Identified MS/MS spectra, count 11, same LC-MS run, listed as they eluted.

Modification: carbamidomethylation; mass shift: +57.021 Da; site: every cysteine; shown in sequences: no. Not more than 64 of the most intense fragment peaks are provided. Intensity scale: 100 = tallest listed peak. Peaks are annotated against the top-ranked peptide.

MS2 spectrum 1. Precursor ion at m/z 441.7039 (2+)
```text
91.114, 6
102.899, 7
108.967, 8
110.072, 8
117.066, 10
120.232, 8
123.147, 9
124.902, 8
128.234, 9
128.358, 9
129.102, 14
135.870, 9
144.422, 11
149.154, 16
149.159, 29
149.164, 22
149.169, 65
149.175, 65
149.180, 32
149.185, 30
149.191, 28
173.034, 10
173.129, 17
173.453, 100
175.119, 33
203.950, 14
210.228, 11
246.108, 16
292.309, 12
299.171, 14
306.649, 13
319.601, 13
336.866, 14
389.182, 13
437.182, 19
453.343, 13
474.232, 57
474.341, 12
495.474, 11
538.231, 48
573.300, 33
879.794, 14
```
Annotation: [(175.12, "y1 +R"), (437.18, "y3 +M(ox)D"), (538.23, "y4 +T"), (246.11, "b3 +SGT"), (474.23, "y4-CH4SO"), (573.30, "y5-CH4SO"), (389.18, "y7-H2O^2+"), (117.07, "a2")]
Sequence: SGTVTM(ox)DR
Confidence in the match: 0.95
Mass error: +2.2 ppm; Explained intensity: 26%; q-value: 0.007; Protein's organism: Fusobacterium nucleatum

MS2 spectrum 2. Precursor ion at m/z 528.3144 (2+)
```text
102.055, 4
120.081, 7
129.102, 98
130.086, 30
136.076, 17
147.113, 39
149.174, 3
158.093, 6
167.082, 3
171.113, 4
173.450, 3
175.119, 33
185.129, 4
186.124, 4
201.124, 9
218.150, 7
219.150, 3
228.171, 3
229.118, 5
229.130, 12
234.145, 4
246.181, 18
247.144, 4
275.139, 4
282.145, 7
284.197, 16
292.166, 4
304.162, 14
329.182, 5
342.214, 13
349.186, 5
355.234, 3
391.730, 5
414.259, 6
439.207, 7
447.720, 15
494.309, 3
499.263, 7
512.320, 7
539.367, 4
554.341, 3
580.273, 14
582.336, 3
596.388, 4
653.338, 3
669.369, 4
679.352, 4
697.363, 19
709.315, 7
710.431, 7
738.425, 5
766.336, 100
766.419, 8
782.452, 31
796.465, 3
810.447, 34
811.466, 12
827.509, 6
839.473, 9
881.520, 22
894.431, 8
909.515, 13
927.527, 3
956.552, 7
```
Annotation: [(147.11, "y1 +K"), (246.18, "y2 +V"), (827.51, "y7"), (414.26, "y7^2+"), (956.55, "y8 +E"), (229.12, "b2 +VE"), (499.26, "b4 +NR"), (697.36, "b6 +PT"), (349.19, "b6^2+"), (810.45, "b7 +I"), (909.52, "b8 +V"), (129.10, "y1-H2O"), (130.09, "y1-NH3"), (228.17, "y2-H2O"), (679.35, "b6-H2O"), (201.12, "a2"), (669.37, "a6"), (782.45, "a7"), (881.52, "a8"), (102.06, "imm(E)")]
Sequence: VENRPTIVK
Confidence in the match: 0.99
Mass error: +0.7 ppm; Explained intensity: 47%; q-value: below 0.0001; Protein's organism: Fusobacterium nucleatum
Apparently also in the isolation window: YKGEFEER, charge 2, m/z 529.25; its peaks: y1 175.12, b2 292.17, y2 304.16, y4 580.27, y5 709.32, y6 766.34, y7 894.43

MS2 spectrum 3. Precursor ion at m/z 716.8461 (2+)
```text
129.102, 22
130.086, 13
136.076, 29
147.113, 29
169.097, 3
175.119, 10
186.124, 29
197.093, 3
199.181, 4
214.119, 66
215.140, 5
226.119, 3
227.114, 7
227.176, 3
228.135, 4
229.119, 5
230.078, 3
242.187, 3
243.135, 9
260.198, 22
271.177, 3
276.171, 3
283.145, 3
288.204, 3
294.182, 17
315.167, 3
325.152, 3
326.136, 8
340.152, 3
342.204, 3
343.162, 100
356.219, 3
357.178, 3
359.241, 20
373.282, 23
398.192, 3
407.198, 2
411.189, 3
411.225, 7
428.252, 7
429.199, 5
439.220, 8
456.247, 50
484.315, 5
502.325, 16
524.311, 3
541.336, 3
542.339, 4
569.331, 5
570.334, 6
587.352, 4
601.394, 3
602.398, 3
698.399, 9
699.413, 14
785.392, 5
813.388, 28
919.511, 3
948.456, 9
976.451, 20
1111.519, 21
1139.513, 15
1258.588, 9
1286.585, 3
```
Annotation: [(147.11, "y1 +K"), (294.18, "y2 +F"), (813.39, "b7"), (407.20, "b7^2+"), (976.45, "b8 +Y"), (1139.51, "b9 +Y"), (1286.59, "b10 +F"), (129.10, "y1-H2O"), (130.09, "y1-NH3"), (276.17, "y2-H2O"), (227.11, "b2-NH3"), (283.15, "b5-H2O^2+"), (398.19, "b7-H2O^2+"), (785.39, "a7"), (948.46, "a8"), (1111.52, "a9"), (1258.59, "a10"), (136.08, "imm(Y)")]
Sequence: SRPQNTEYYFK
Confidence in the match: 0.90
Mass error: -0.4 ppm; Explained intensity: 32%; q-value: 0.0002; Protein's organism: Fusobacterium nucleatum

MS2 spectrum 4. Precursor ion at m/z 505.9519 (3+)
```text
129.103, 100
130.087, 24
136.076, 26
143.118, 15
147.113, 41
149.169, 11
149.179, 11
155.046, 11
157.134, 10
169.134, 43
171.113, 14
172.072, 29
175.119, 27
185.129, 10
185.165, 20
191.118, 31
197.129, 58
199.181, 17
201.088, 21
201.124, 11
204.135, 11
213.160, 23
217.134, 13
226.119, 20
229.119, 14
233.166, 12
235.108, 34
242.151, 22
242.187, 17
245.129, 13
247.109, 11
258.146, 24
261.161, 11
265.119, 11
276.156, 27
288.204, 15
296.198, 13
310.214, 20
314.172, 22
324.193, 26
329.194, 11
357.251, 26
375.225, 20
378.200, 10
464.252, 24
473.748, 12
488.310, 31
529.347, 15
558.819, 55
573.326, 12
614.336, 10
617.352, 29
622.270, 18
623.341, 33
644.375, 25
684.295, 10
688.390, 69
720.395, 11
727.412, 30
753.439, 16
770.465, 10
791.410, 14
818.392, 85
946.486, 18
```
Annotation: [(147.11, "y1 +K"), (378.20, "y4 +GSS"), (622.27, "y6 +DE"), (818.39, "y8 +PV"), (946.49, "y9 +K"), (473.75, "y9^2+"), (245.13, "b2 +FP"), (129.10, "y1-H2O"), (130.09, "y1-NH3"), (217.13, "a2")]
Sequence: FPVIIKPVDEGSSK
Confidence in the match: 0.90
Mass error: -0.4 ppm; Explained intensity: 23%; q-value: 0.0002; Protein's organism: Fusobacterium nucleatum

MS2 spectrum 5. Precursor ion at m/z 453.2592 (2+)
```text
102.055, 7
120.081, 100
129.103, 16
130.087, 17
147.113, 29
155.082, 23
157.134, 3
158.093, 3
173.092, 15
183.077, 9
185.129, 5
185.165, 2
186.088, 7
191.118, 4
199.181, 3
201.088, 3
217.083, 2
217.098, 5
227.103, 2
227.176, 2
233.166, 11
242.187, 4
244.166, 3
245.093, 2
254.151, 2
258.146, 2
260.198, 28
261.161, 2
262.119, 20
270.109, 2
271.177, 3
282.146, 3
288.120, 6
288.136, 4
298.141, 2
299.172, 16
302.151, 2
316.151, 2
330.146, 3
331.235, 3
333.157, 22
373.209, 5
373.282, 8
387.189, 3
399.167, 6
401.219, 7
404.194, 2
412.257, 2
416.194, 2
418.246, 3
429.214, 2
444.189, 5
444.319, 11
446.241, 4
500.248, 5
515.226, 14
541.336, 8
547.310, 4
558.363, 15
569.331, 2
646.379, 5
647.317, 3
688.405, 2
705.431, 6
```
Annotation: [(147.11, "y1 +K"), (260.20, "y2 +L"), (373.28, "y3 +L"), (444.32, "y4 +A"), (558.36, "y5 +N"), (705.43, "y6 +F"), (201.09, "b2 +EA"), (129.10, "y1-H2O"), (130.09, "y1-NH3"), (242.19, "y2-H2O"), (541.34, "y5-NH3"), (688.41, "y6-NH3"), (183.08, "b2-H2O"), (330.15, "b3-H2O"), (444.19, "b4-H2O"), (515.23, "b5-H2O"), (102.06, "a1"), (173.09, "a2"), (157.13, "int(AL-CO)"), (158.09, "int(NA-CO)"), (185.13, "int(AL)"), (186.09, "int(NA)"), (199.18, "int(LL-CO)"), (227.18, "int(LL)"), (262.12, "int(FN)"), (299.17, "int(NAL)"), (333.16, "int(AFN)"), (404.19, "int(AFNA)"), (412.26, "int(NALL)"), (446.24, "int(FNAL)"), (120.08, "imm(F)")]
Sequence: EAFNALLK
Confidence in the match: 0.99
Mass error: +2.2 ppm; Explained intensity: 75%; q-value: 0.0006; Protein's organism: Fusobacterium nucleatum

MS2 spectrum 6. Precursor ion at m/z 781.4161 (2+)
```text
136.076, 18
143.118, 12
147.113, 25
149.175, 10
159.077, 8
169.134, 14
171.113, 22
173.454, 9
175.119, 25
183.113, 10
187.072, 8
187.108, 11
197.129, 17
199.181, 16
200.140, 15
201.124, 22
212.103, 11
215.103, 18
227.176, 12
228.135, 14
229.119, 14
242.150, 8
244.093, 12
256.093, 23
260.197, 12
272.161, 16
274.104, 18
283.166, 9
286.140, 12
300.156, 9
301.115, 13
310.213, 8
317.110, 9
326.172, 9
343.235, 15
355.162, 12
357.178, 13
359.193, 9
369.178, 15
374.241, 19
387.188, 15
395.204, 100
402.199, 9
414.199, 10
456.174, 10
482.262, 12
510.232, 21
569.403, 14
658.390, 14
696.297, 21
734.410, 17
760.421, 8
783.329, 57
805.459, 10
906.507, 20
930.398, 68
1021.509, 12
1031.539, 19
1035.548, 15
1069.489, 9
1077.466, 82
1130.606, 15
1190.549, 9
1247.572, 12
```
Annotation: [(147.11, "y1 +K"), (260.20, "y2 +I"), (374.24, "y3 +N"), (658.39, "y6 +GNI"), (805.46, "y7 +F"), (906.51, "y8 +T"), (1035.55, "y9 +E"), (171.11, "b2 +LG"), (300.16, "b3 +E"), (414.20, "b4 +N"), (143.12, "a2"), (272.16, "a3")]
Sequence: LGENLETFGNINIK
Confidence in the match: 0.99
Mass error: +1.8 ppm; Explained intensity: 16%; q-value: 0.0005; Protein's organism: Fusobacterium nucleatum

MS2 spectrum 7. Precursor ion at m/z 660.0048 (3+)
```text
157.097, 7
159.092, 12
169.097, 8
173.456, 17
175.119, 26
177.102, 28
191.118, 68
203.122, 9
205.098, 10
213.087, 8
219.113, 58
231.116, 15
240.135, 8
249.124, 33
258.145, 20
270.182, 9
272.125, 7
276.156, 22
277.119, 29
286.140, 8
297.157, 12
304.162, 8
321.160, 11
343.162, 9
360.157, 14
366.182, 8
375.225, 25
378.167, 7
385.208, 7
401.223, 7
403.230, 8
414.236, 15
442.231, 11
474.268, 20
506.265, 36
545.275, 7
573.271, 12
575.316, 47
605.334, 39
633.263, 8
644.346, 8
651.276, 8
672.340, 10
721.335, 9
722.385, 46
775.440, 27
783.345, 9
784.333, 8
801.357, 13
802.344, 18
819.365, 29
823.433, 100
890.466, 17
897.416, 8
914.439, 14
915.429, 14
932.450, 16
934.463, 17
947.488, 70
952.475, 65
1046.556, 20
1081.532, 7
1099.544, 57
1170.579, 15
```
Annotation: [(276.16, "y2 +EK"), (375.23, "y3 +V"), (506.27, "y4 +M"), (605.33, "y5 +V"), (775.44, "y7 +GI"), (890.47, "y8 +D"), (947.49, "y9 +G"), (1046.56, "y10 +V"), (205.10, "b2 +GF"), (651.28, "b7"), (819.37, "b9 +PA"), (932.45, "b10 +I"), (258.15, "y2-H2O"), (952.48, "y19-NH3^2+"), (633.26, "b7-H2O"), (801.36, "b9-H2O"), (802.34, "b9-NH3"), (914.44, "b10-H2O"), (915.43, "b10-NH3"), (177.10, "a2"), (270.18, "int(IVG)"), (272.13, "int(VGD)"), (286.14, "int(DGI)"), (343.16, "int(GDGI)"), (360.16, "int(MVE)"), (385.21, "int(IVGD)"), (401.22, "int(GIVM)")]
Sequence: GFGSTNSPAIVGDGIVMVEK
Confidence in the match: 0.99
Mass error: +2.4 ppm; Explained intensity: 42%; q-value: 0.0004; Protein's organism: Fusobacterium nucleatum

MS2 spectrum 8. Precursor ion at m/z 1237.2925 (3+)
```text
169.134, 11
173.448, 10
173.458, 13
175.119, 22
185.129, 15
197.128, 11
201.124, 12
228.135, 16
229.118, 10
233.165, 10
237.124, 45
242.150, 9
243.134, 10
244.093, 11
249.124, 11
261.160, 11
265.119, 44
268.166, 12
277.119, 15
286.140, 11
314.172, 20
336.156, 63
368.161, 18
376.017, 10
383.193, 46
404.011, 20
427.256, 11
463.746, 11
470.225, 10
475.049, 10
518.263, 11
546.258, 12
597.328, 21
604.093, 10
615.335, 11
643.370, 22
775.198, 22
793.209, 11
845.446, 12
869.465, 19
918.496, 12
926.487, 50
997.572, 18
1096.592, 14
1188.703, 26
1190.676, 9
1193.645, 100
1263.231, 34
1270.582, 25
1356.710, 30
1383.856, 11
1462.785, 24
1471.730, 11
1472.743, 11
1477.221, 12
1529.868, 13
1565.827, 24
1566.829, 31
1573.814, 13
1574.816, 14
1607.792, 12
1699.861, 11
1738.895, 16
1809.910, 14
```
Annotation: [(175.12, "y1 +R"), (643.37, "y5"), (869.47, "y7 +PE"), (926.49, "y8 +G"), (463.75, "y8^2+"), (1096.59, "y10 +GI"), (1193.65, "y11 +P"), (597.33, "y11^2+"), (1356.71, "y12 +Y"), (1471.73, "y13 +D"), (1738.90, "y16 +PGL"), (265.12, "b2 +TY"), (336.16, "b3 +A"), (237.12, "a2"), (169.13, "int(PV-CO)"), (185.13, "int(AL)"), (197.13, "int(PV)"), (201.12, "int(SI)"), (228.14, "int(GIG)"), (229.12, "int(LD)"), (233.17, "int(LF-CO)"), (244.09, "int(NE)"), (261.16, "int(LF)"), (268.17, "int(PGL)"), (286.14, "int(GLD)"), (383.19, "int(PGLD)"), (546.26, "int(PGLDY)"), (1472.74, "y13 isotope")]
Sequence: TYALFNEDGSVKPVYSISPGLDYPGIGPEHAFLR
Confidence in the match: 0.90
Mass error: +2.5 ppm; Explained intensity: 55%; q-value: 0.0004; Protein's organism: Fusobacterium nucleatum

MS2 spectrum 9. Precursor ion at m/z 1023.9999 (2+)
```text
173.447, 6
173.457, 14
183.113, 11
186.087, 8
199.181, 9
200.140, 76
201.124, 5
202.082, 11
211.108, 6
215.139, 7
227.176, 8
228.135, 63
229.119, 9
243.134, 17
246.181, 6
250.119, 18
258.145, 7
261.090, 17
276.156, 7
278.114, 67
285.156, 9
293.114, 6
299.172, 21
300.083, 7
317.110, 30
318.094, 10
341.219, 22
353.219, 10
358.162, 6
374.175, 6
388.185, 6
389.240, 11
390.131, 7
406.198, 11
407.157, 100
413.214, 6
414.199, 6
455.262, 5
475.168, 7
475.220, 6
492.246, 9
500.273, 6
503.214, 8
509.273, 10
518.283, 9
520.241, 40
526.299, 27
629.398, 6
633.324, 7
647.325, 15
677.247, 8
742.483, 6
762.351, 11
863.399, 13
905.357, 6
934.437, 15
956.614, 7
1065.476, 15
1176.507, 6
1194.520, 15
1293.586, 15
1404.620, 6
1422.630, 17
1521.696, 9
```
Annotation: [(276.16, "y2 +EK"), (389.24, "y3 +I"), (518.28, "y4 +E"), (647.33, "y5 +E"), (762.35, "y6 +D"), (863.40, "y7 +T"), (934.44, "y8 +A"), (1065.48, "y9 +M"), (1194.52, "y10 +E"), (1293.59, "y11 +V"), (1422.63, "y12 +E"), (1521.70, "y13 +V"), (228.14, "b2 +NI"), (341.22, "b3 +L"), (455.26, "b4 +N"), (526.30, "b5 +A"), (258.15, "y2-H2O"), (500.27, "y4-H2O"), (1176.51, "y10-H2O"), (1404.62, "y12-H2O"), (211.11, "b2-NH3"), (509.27, "b5-NH3"), (200.14, "a2"), (186.09, "int(NA)"), (199.18, "int(IL-CO)"), (201.12, "int(VE-CO)"), (215.14, "int(EI-CO)"), (227.18, "int(IL)"), (229.12, "int(VE)"), (243.13, "int(EI)"), (261.09, "int(EM)"), (285.16, "int(NAV)"), (299.17, "int(LNA)"), (358.16, "int(EVE)"), (414.20, "int(NAVE)"), (475.17, "int(TDEE)")]
Sequence: NILNAVEVEMATDEEIEK
Confidence in the match: 0.99
Mass error: +1.2 ppm; Explained intensity: 54%; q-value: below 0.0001; Protein's organism: Fusobacterium nucleatum

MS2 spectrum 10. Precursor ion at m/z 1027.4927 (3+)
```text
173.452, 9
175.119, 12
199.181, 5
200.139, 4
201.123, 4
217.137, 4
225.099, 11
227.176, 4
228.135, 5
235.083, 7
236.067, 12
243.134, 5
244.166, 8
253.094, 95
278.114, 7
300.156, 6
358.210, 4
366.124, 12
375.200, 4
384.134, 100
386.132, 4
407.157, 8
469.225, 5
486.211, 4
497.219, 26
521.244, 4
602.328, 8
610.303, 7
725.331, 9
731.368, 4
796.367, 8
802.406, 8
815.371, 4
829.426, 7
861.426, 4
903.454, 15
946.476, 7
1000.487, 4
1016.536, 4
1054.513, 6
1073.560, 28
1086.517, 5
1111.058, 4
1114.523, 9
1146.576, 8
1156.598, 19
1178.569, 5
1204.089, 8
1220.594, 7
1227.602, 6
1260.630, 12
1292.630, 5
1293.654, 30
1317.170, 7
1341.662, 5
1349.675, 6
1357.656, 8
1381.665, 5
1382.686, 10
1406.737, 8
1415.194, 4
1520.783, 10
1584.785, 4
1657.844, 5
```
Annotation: [(175.12, "y1 +R"), (375.20, "y3 +AE"), (602.33, "y5 +NI"), (731.37, "y6 +E"), (802.41, "y7 +A"), (903.45, "y8 +T"), (1016.54, "y9 +I"), (1073.56, "y10 +G"), (1220.59, "y11 +M(ox)"), (1357.66, "y12 +H"), (1584.79, "y14 +NI"), (861.43, "y15^2+ +H"), (1086.52, "y19^2+"), (1178.57, "y21^2+ +AL"), (1292.63, "y23^2+ +LD"), (253.09, "b2 +DH"), (384.13, "b3 +M"), (497.22, "b4 +I"), (610.30, "b5 +L"), (725.33, "b6 +D"), (796.37, "b7 +A"), (1156.60, "y11-CH4SO"), (1293.65, "y12-CH4SO"), (1406.74, "y13-CH4SO"), (1520.78, "y14-CH4SO"), (1657.84, "y15-CH4SO"), (829.43, "y15-CH4SO^2+"), (1054.51, "y19-CH4SO^2+"), (1146.58, "y21-CH4SO^2+"), (1260.63, "y23-CH4SO^2+"), (235.08, "b2-H2O"), (366.12, "b3-H2O"), (225.10, "a2"), (469.23, "a4"), (199.18, "int(IL-CO)"), (200.14, "int(NI-CO)"), (227.18, "int(IL)"), (228.14, "int(NI)"), (300.16, "int(LDA)"), (486.21, "int(AYHN)")]
Sequence: DHMILDALTDAYHNIHM(ox)GITAENIAER
Confidence in the match: 0.99
Mass error: +2.3 ppm; Explained intensity: 78%; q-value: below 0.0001; Protein's organism: Fusobacterium nucleatum

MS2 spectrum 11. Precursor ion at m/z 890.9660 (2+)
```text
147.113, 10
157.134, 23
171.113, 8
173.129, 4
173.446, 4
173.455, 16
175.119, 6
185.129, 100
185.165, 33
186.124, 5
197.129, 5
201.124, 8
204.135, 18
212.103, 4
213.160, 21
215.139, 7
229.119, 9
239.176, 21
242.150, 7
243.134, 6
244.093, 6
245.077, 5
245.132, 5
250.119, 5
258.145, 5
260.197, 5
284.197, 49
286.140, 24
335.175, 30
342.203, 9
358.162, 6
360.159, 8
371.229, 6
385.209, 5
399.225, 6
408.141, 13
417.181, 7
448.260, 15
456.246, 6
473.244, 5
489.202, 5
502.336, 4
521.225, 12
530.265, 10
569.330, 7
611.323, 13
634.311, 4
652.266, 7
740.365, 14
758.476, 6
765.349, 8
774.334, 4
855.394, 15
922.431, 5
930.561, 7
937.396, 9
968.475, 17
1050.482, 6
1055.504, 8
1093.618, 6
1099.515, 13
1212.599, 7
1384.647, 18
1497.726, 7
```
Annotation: [(147.11, "y1 +K"), (204.14, "y2 +G"), (335.18, "y3 +M"), (448.26, "y4 +I"), (611.32, "y5 +Y"), (740.37, "y6 +E"), (855.39, "y7 +D"), (968.48, "y8 +L"), (1099.52, "y9 +M"), (1212.60, "y10 +L"), (1384.65, "y12 +GD"), (1497.73, "y13 +I"), (185.13, "b2 +IA"), (284.20, "b3 +V"), (569.33, "b6 +IGD"), (186.12, "y2-H2O"), (157.13, "a2"), (171.11, "int(AV)"), (185.17, "int(VI-CO)"), (201.12, "int(DL-CO)"), (213.16, "int(VI)"), (229.12, "int(DL)"), (245.08, "int(DE)"), (245.13, "int(LM)"), (286.14, "int(IGD)"), (358.16, "int(LDE)"), (360.16, "int(DLM)"), (385.21, "int(VIGD)"), (399.23, "int(IGDL)"), (408.14, "int(DEY)"), (417.18, "int(GDLM)"), (473.24, "int(DLML)"), (489.20, "int(MLDE)"), (521.23, "int(LDEY)")]
Sequence: IAVIGDLMLDEYIMGK
Confidence in the match: 0.99
Mass error: +1.3 ppm; Explained intensity: 72%; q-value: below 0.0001; Protein's organism: Fusobacterium nucleatum

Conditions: The sample derives from Fusobacterium nucleatum subsp. nucleatum ATCC 23726. Sample conditions: strain: ATCC 23726; material: cells; genome: NZ_CP028109.1. The protease here was trypsin. The peptide ions were fragmented by HCD; the mass spectrometer was Orbitrap Fusion.